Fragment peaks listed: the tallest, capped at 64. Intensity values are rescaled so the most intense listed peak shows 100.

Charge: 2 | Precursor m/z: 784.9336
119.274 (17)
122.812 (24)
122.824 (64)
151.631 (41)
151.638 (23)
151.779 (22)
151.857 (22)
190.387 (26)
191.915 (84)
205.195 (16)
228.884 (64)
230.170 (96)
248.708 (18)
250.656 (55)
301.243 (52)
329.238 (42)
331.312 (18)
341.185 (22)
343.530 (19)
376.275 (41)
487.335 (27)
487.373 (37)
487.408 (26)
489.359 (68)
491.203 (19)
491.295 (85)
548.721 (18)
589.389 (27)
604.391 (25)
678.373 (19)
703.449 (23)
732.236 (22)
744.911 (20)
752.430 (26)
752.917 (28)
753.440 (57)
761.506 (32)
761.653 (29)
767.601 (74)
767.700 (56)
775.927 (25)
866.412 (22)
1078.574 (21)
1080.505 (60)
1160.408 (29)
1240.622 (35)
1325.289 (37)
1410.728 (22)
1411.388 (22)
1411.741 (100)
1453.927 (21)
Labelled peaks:
376.275: y1
489.359: y2
604.391: y3
703.449: y4
1240.622: y9
329.238: b1
866.412: b6
1080.505: b8
301.243: a1
775.927: prec-18^2
230.170: whole tag
Call: (+229.16)-VYSGDDVDIK(+229.16) (very high, 99%)
Mods: a TMT 6/10/11-plex tag on the N-terminus and a TMT 6/10/11-plex tag on K10
Elemental formula: C64[13C]8H115N13[15N]2O23
Monoisotopic mass: 1567.8499 Da
Matched intensity: 26%
Bonds covered: 5 of 9
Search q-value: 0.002
From protein: Large ribosomal subunit protein uL2 (rplB, A0A2A5L381)
Position in protein: 116-125
Protein's organism: Lacticaseibacillus rhamnosus
Neutral mass: 1567.853 Da

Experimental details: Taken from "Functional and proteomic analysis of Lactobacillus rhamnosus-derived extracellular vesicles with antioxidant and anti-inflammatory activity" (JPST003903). The analysed material came from Lacticaseibacillus rhamnosus. Digestion protease: trypsin. The spectra were recorded with HCD fragmentation.